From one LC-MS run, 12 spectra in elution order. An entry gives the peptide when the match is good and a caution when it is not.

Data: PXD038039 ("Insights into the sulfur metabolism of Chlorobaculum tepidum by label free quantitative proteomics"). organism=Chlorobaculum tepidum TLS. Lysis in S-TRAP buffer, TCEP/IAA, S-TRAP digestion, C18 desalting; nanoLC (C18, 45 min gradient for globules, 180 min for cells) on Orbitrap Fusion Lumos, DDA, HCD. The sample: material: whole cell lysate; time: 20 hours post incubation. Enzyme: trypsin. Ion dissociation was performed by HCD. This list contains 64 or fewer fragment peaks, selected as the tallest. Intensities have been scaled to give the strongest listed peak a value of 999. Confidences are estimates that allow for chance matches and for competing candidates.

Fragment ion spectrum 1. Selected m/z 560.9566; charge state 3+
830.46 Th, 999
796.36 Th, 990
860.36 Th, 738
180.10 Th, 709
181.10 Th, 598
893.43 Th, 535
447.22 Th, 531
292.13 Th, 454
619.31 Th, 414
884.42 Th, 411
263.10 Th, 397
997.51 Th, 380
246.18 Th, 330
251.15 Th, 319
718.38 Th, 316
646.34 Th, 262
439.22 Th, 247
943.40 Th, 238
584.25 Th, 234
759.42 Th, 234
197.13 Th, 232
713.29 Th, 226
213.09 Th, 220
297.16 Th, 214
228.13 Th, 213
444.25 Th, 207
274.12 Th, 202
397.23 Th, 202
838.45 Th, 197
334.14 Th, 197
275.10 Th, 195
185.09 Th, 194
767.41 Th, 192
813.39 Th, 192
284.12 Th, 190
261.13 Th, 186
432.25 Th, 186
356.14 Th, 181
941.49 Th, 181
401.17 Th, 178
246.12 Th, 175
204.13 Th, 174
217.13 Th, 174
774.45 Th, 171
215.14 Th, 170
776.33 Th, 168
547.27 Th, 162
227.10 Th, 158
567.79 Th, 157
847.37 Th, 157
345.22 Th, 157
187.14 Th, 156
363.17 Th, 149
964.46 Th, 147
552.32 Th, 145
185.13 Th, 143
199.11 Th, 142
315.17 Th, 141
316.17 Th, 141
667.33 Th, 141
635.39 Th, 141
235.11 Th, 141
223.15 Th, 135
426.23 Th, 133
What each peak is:
m/z 796.36: y7-NH3
m/z 884.42: y8
m/z 263.10: b2
m/z 997.51: y9
m/z 334.14: b3
m/z 813.39: y7
m/z 567.79: y10++
m/z 363.17: y6-NH3++
m/z 235.11: a2
Rank 1: FDAVIHLAAESHVDR at M+1
Confidence: medium, 75%
Competing matches: something unlisted (very low, 25%)

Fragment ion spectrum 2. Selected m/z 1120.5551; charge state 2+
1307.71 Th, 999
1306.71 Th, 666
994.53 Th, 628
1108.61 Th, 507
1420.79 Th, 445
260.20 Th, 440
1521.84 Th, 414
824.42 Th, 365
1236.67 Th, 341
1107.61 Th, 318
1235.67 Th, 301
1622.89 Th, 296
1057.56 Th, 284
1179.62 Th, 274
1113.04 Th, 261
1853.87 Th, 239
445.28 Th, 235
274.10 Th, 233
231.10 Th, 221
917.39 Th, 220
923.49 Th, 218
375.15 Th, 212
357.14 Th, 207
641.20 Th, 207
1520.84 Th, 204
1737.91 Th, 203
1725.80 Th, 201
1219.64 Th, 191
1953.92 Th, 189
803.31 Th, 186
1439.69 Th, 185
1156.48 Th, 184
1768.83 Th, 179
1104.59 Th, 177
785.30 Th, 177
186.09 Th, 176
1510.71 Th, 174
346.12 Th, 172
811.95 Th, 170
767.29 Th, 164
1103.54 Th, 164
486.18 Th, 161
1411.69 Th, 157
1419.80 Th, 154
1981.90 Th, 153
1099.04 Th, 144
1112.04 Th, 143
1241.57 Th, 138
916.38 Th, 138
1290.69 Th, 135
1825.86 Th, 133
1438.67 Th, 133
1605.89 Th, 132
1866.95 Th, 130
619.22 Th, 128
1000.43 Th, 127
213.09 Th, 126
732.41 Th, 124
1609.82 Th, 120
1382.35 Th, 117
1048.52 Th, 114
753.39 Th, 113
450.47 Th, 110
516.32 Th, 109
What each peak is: none
Rank 1: not identified

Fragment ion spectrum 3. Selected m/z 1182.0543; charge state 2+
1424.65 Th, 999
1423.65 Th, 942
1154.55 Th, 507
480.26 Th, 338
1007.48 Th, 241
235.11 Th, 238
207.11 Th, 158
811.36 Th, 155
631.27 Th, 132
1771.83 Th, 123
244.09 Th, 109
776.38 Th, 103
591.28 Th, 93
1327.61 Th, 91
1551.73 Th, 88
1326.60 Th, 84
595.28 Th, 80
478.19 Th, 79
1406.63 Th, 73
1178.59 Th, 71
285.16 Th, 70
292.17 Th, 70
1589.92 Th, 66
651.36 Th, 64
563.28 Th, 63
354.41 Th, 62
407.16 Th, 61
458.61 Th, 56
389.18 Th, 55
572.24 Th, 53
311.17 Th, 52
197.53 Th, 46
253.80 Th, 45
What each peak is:
m/z 1424.65: y13 isotope
m/z 1423.65: y13
m/z 1154.55: y10
m/z 480.26: y4
m/z 1007.48: y9
m/z 235.11: b2
m/z 207.11: a2
m/z 811.36: b7
m/z 631.27: b6-NH3
m/z 1771.83: y16
m/z 244.09: internal EN
m/z 776.38: b14++
m/z 591.28: b5
m/z 1327.61: y12 isotope
m/z 1551.73: b14
m/z 1326.60: y12
m/z 595.28: y5
m/z 478.19: b4
m/z 1406.63: y13-NH3
m/z 285.16: internal NLG
m/z 292.17: internal YK
m/z 563.28: a5
m/z 407.16: internal YEN
Rank 1: AYENLGYKPGDFPVSEDFSAR at M+1
Confidence: high, 99%
PTMs: none
Explained intensity: 90%

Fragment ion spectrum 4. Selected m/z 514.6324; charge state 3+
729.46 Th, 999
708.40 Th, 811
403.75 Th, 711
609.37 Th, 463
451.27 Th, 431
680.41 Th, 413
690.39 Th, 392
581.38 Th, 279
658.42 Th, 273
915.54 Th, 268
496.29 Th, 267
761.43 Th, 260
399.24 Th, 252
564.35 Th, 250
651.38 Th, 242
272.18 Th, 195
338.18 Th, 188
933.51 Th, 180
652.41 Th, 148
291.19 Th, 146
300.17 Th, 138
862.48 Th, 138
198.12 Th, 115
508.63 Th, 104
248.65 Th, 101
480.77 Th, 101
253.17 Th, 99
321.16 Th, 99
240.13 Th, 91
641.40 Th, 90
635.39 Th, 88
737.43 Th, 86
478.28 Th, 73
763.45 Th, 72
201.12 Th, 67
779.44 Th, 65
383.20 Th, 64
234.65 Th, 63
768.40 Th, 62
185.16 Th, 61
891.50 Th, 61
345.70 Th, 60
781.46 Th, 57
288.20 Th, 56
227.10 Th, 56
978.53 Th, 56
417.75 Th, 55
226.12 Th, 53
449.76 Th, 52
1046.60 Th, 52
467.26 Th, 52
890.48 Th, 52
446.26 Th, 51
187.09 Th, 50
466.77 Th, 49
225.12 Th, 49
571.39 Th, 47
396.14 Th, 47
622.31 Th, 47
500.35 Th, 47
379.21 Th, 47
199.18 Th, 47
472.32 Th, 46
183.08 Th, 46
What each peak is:
m/z 708.40: y6
m/z 609.37: b5
m/z 451.27: y3
m/z 680.41: b6
m/z 690.39: y6-H2O
m/z 581.38: a5
m/z 496.29: b4
m/z 761.43: y7-H2O
m/z 399.24: b3
m/z 564.35: y4
m/z 651.38: y5
m/z 338.18: y2
m/z 933.51: y9
m/z 652.41: a6
m/z 862.48: y8
m/z 508.63: p-H2O+++
m/z 248.65: b4++
m/z 480.77: b10-H2O++
m/z 253.17: b2-NH3
m/z 321.16: y2-NH3
m/z 240.13: b4-NH3++
m/z 478.28: b4-H2O
m/z 763.45: b7
m/z 201.12: internal SL
m/z 779.44: y7
m/z 383.20: internal REP
m/z 891.50: b9
m/z 345.70: y6-H2O++
m/z 227.10: internal EP
m/z 978.53: b10
m/z 417.75: b8++
m/z 226.12: internal AT[Dehydrated]A
m/z 1046.60: y10
m/z 467.26: y9++
m/z 446.26: b9++
Rank 1: LREPLAT[Dehydrated]AGSLLYR
Confidence: medium, 75%
Competing matches: something unlisted (very low, 25%)

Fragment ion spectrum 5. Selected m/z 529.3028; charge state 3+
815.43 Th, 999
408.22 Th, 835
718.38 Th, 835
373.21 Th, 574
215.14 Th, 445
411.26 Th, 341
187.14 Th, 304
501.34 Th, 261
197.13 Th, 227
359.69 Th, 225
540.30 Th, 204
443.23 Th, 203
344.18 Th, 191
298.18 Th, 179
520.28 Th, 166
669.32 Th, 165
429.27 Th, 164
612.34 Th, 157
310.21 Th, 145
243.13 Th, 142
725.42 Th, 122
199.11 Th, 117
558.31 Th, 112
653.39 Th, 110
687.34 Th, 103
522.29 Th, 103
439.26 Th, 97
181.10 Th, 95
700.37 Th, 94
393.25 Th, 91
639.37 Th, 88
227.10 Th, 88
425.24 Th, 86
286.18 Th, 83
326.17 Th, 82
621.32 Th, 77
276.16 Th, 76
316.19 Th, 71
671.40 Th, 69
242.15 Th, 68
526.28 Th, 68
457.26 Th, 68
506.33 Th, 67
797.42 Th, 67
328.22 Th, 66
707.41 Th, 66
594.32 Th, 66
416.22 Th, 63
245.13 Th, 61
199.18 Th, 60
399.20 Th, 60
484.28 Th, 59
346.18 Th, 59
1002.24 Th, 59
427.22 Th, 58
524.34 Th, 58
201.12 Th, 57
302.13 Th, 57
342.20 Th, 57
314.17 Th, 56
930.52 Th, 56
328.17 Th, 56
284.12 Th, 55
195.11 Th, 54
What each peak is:
m/z 815.43: y7
m/z 408.22: y7++
m/z 718.38: y6
m/z 373.21: y3
m/z 215.14: b2
m/z 411.26: b4-H2O
m/z 187.14: a2
m/z 197.13: b2-H2O
m/z 359.69: y6++
m/z 443.23: internal PPTF
m/z 344.18: internal TIE
m/z 298.18: internal TLT-H2O
m/z 520.28: y4
m/z 669.32: internal PPTFPE
m/z 429.27: b4
m/z 310.21: b3-H2O
m/z 243.13: internal IE
m/z 199.11: internal PT
m/z 653.39: b6-H2O
m/z 439.26: internal IEVP
m/z 181.10: internal PT-H2O
m/z 700.37: y6-H2O
m/z 227.10: internal PE
m/z 326.17: internal EVP
m/z 621.32: y5
m/z 276.16: y2
m/z 316.19: internal TLT
m/z 671.40: b6
m/z 457.26: internal LTIE
m/z 797.42: y7-H2O
m/z 328.22: b3
m/z 245.13: internal FP
m/z 346.18: internal PTF
m/z 524.34: b5-H2O
m/z 342.20: internal IEV
m/z 328.17: internal PTF-H2O
m/z 195.11: internal PP
Rank 1: ITLTIEVPPTFPEK at M+1
Confidence: high, 99%
PTMs: none
Explained intensity: 76%

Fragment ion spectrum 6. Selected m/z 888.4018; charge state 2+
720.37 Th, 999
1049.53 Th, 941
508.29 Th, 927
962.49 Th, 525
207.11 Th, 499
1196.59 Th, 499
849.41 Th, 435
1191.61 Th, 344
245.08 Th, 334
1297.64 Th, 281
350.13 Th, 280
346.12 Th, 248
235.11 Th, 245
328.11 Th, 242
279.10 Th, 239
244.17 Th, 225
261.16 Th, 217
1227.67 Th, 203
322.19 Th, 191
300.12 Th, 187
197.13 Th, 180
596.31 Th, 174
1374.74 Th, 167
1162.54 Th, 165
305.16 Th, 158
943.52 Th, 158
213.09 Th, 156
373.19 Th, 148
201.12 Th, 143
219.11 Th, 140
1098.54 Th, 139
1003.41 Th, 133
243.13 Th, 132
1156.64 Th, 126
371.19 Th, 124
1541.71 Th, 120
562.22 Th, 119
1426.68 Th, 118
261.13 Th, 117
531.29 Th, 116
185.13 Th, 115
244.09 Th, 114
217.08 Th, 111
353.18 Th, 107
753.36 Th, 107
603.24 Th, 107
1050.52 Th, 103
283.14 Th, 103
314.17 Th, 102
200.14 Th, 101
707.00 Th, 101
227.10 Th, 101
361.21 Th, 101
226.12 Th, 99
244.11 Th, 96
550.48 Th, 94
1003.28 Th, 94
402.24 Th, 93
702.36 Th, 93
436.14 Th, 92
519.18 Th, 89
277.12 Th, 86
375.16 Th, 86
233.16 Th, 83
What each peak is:
m/z 720.37: y6
m/z 1049.53: y9
m/z 508.29: y4
m/z 962.49: y8
m/z 207.11: a2
m/z 1196.59: y10
m/z 849.41: y7
m/z 245.08: internal DE
m/z 1297.64: y11
m/z 350.13: b3
m/z 346.12: internal DET
m/z 235.11: b2
m/z 328.11: internal DET-H2O
m/z 279.10: internal YD
m/z 322.19: y2
m/z 300.12: internal PDS
m/z 305.16: y2-NH3
m/z 213.09: internal PD
m/z 201.12: internal SI
m/z 243.13: internal IE
m/z 1541.71: y13
m/z 562.22: b5-H2O
m/z 1426.68: y12
m/z 217.08: internal DE-CO
m/z 227.10: internal EP
m/z 702.36: y6-H2O
Rank 1: AYDETFSIEPDSVFR
Confidence: fairly high, 90%
PTMs: none
Mass error: -9.0 ppm
Explained intensity: 63%

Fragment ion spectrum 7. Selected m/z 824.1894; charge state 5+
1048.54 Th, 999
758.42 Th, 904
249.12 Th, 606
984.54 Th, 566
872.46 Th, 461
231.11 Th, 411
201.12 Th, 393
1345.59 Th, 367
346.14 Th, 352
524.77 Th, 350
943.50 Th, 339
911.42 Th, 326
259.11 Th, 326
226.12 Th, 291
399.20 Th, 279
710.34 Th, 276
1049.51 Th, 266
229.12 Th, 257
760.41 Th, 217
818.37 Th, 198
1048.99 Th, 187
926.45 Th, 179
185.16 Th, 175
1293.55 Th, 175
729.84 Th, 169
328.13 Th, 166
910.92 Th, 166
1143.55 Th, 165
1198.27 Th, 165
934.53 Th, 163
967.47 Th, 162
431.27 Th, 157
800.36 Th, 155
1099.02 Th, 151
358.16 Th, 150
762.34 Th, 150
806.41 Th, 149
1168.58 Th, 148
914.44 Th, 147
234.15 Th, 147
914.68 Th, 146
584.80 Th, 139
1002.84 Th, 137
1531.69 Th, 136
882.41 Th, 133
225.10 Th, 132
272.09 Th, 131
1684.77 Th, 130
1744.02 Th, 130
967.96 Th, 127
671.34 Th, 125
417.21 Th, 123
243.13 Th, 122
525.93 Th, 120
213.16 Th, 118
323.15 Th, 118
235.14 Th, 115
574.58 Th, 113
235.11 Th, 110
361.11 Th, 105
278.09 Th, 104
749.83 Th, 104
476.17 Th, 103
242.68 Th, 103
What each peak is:
m/z 758.42: y6
m/z 249.12: a2
m/z 872.46: y7
m/z 346.14: b3-H2O
m/z 943.50: y8
m/z 911.42: y16++ isotope
m/z 259.11: b2-H2O
m/z 1048.99: y18++
m/z 910.92: y16++
m/z 431.27: y3
m/z 358.16: internal ELD
m/z 882.41: y15++
m/z 323.15: internal GHQ
Rank 1: EFSVSSNMWRPEELDIVYLGHQESDSHANPTEQKR at M+1
Confidence: fairly high, 85%
Competing matches: something unlisted (very low, 15%)
PTMs: none
Explained intensity: 29%

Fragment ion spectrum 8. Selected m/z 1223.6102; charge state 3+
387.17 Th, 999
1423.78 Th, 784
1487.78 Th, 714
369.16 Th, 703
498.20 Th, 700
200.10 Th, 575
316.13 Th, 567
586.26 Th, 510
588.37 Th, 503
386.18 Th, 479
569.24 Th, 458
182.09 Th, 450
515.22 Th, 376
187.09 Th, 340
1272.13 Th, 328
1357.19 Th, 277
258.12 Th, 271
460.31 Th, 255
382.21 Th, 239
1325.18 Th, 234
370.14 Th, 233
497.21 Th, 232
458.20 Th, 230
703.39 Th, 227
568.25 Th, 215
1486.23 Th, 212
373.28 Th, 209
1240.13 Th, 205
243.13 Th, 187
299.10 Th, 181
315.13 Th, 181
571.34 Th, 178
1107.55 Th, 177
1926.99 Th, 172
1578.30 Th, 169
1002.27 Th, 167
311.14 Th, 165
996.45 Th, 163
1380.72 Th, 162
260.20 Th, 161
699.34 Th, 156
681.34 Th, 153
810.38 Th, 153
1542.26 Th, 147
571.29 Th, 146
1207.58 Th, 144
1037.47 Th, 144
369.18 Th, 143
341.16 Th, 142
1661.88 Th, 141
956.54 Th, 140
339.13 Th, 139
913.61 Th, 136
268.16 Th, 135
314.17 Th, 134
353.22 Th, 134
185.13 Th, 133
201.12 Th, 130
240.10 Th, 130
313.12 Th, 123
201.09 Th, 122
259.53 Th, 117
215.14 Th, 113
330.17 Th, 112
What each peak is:
m/z 387.17: internal AWE
m/z 1423.78: y13-CH4SO
m/z 1487.78: y13
m/z 369.16: b3-NH3
m/z 498.20: b4-NH3
m/z 200.10: b2
m/z 316.13: internal WE
m/z 586.26: b5
m/z 588.37: y5
m/z 386.18: b3
m/z 569.24: b5-NH3
m/z 182.09: b2-H2O
m/z 515.22: b4
m/z 258.12: internal AW
m/z 460.31: y4
m/z 497.21: b4-H2O
m/z 458.20: internal AWEA
m/z 703.39: y6
m/z 568.25: b5-H2O
m/z 373.28: y3
m/z 243.13: internal IE
m/z 315.13: internal EQG
m/z 571.34: y5-NH3
m/z 996.45: b9-NH3
m/z 260.20: y2
m/z 681.34: b6-H2O
m/z 810.38: b7-H2O
m/z 1661.88: y15-CH4SO
m/z 956.54: y9-CH4SO
m/z 314.17: internal EAI
m/z 185.13: internal AI
m/z 201.12: internal IS
m/z 201.09: internal EA
m/z 215.14: internal IE-CO
m/z 330.17: internal SIE
Rank 1: QAWEAIEQGISIETWAETHPELQAM[Oxidation]VDQSLLK at M+1
Confidence: medium, 80%
Competing matches: QAWEAIEQGISIETWAETHPELQ[Deamidated]AM[Oxidation]VDQSLLK (very low, 5%); something unlisted (very low, 15%)
Either deamidation, or the instrument picked a heavier isotope.

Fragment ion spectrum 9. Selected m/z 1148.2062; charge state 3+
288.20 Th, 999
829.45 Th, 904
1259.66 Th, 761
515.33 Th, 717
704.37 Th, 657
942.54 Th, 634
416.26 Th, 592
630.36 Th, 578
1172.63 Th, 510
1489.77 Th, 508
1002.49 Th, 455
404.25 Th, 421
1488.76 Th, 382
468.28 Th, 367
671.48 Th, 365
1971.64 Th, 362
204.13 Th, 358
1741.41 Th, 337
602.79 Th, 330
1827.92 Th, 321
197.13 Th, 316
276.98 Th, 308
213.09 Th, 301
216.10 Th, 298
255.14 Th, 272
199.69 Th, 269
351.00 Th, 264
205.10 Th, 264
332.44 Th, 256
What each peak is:
m/z 829.45: y7
m/z 1259.66: y11
m/z 515.33: y4
m/z 942.54: y8
m/z 416.26: y3
m/z 630.36: y5
m/z 1172.63: y10
m/z 1489.77: y13 isotope
m/z 1488.76: y13
m/z 216.10: internal QS
m/z 205.10: b2
Rank 1: GFSDEYLIM[Oxidation]SSMAQSAFATQSTELAQDVLQR at M+2
Confidence: low, 55%
Competing matches: GFSDEYLIMSSM[Oxidation]AQSAFATQSTELAQDVLQR at M+2 (very low, 35%)
Positional isomers that this scan does not fully resolve.

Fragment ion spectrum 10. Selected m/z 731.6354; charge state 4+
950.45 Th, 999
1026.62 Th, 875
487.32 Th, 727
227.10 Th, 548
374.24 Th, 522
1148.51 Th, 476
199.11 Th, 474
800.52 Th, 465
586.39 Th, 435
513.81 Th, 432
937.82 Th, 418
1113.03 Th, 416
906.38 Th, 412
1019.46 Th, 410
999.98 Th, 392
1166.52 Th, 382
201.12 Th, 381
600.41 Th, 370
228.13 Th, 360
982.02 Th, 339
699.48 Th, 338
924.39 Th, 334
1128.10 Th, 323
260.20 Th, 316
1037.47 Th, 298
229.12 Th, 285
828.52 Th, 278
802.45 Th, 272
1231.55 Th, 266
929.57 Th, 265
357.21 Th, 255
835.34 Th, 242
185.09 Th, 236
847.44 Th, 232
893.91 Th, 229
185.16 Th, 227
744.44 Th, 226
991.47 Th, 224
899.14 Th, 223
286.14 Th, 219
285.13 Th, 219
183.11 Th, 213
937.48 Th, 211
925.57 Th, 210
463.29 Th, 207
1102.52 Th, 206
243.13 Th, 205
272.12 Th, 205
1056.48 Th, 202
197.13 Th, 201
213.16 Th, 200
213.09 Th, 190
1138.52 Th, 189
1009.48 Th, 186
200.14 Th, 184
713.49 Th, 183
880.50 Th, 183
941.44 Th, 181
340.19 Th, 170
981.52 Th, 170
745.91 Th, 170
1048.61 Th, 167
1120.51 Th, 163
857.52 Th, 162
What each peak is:
m/z 950.45: b17++
m/z 487.32: y4
m/z 374.24: y3
m/z 586.39: y5
m/z 937.82: y25+++ isotope
m/z 1113.03: b20++
m/z 999.98: b18++
m/z 201.12: a2
m/z 982.02: y18-NH3++ isotope
m/z 699.48: y6
m/z 1128.10: y20++
m/z 260.20: y2
m/z 229.12: b2
m/z 828.52: y7
m/z 357.21: y3-NH3
m/z 744.44: y13-H2O++
m/z 991.47: b18-NH3++
m/z 899.14: y24+++
m/z 286.14: b3
m/z 937.48: y25+++
m/z 925.57: y8
m/z 463.29: y8++
m/z 272.12: internal DGV
m/z 941.44: b17-H2O++
m/z 340.19: internal PEI
m/z 981.52: y18-NH3++
Rank 1: IDGVFHEFSTIDGVRED[Dehydrated]VPEIVLNLK
Confidence: very low, 10%
Competing matches: IDGVFHEFSTID[Dehydrated]GVREDVPEIVLNLK (very low, 10%); IDGVFHEFST[Dehydrated]IDGVREDVPEIVLNLK (very low, 10%); something unlisted (medium, 70%)
Positional isomers that this scan does not fully resolve.

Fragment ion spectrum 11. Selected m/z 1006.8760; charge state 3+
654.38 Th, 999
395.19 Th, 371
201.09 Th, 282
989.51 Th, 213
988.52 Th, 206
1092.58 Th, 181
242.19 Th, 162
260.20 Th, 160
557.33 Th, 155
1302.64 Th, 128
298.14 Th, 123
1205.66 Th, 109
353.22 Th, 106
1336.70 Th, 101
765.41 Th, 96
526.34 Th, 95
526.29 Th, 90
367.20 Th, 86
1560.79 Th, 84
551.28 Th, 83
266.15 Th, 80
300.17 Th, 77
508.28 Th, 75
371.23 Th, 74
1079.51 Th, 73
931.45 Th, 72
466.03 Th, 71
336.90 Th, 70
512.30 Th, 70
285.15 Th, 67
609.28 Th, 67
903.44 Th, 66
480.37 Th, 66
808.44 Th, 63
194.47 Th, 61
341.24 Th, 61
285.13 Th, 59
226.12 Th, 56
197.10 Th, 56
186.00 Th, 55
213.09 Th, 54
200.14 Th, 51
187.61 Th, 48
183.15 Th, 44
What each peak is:
m/z 654.38: y6
m/z 395.19: internal PPAE
m/z 201.09: b2
m/z 1092.58: y9
m/z 242.19: y2-H2O
m/z 260.20: y2
m/z 557.33: y5
m/z 298.14: internal PAE
m/z 1205.66: y10
m/z 1336.70: y11
m/z 765.41: y7-NH3
m/z 1560.79: y13
m/z 266.15: internal PPA
m/z 300.17: internal KGN
m/z 508.28: internal PPAEI
m/z 371.23: y3-H2O
m/z 285.15: internal GNL
m/z 226.12: internal QP
Rank 1: AELKGNLLALTLGYSHMIYFQPPAEIK at M+1
Confidence: fairly high, 85%
Competing matches: AELKGN[Deamidated]LLALTLGYSHMIYFQPPAEIK (very low, 5%)
Either deamidation, or the instrument picked a heavier isotope.
PTMs: none
Explained intensity: 61%

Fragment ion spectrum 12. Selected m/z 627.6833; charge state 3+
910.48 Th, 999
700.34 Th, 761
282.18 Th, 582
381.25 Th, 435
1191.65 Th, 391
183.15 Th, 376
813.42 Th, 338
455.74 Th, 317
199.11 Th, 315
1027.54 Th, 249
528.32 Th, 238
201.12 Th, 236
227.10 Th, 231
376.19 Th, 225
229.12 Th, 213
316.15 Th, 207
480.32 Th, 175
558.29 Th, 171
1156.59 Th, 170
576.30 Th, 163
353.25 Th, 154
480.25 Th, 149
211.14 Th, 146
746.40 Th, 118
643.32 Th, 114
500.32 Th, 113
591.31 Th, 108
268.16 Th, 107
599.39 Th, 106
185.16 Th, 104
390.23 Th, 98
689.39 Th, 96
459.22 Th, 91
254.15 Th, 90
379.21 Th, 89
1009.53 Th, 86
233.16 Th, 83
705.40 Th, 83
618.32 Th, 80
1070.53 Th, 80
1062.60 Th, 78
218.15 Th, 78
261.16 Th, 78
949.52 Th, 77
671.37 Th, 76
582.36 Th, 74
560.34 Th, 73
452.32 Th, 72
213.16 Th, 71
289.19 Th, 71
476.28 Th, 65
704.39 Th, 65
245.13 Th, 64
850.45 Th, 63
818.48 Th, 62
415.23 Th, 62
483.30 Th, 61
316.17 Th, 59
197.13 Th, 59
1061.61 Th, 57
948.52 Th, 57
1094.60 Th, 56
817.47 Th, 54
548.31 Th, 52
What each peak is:
m/z 910.48: y8
m/z 700.34: y6
m/z 282.18: internal IPA
m/z 381.25: internal LPLG
m/z 1191.65: y11
m/z 813.42: y7
m/z 455.74: y8++
m/z 201.12: b2
m/z 376.19: internal DLF
m/z 316.15: b3
m/z 558.29: b5-H2O
m/z 576.30: b5
m/z 480.25: y4
m/z 643.32: y5
m/z 268.16: internal PLG
m/z 689.39: b6
m/z 379.21: y3
m/z 671.37: b6-H2O
m/z 1094.60: y10
m/z 548.31: a5
Rank 1: TVDLFIPALPLGYTFGR at M+1
Confidence: high, 99%
PTMs: none
Explained intensity: 53%